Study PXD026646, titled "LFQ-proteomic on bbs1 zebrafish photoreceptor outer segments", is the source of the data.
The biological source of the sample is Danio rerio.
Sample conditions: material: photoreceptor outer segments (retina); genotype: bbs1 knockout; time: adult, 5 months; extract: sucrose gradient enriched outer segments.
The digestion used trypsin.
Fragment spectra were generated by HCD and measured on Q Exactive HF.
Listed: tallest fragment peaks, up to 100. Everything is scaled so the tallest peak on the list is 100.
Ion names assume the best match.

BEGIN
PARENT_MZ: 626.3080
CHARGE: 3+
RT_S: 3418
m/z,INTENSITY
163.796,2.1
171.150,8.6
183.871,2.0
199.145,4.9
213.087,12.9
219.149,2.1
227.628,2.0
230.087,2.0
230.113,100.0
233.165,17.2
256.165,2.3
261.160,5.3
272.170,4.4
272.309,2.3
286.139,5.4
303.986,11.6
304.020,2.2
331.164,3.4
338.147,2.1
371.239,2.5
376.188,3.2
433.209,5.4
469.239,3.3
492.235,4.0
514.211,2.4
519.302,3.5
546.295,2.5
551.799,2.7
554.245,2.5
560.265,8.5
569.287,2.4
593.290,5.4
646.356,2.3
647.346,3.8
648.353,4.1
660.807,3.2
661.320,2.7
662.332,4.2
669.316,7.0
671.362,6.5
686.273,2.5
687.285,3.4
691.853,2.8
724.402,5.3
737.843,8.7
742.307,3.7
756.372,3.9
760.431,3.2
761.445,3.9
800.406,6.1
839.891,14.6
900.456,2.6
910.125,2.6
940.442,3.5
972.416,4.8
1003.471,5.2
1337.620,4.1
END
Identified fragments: a2 171.150, b2 199.145, b3 256.165, y2 272.170, y3 371.239, y7++ 469.239, y14+++ 560.265, b12++ 660.807, y11++ 669.316, y5 671.362, y12++ 737.843, y6 800.406, y14++ 839.891, b9 940.442, y11 1337.620
Shortlist: {"VVGFHGDVEHENWVPR": "99%"}
Modifications: none
Calculated mass: 1875.9016 Da
Error: +0.3 ppm
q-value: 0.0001
Precursor neutral mass: 1875.902 Da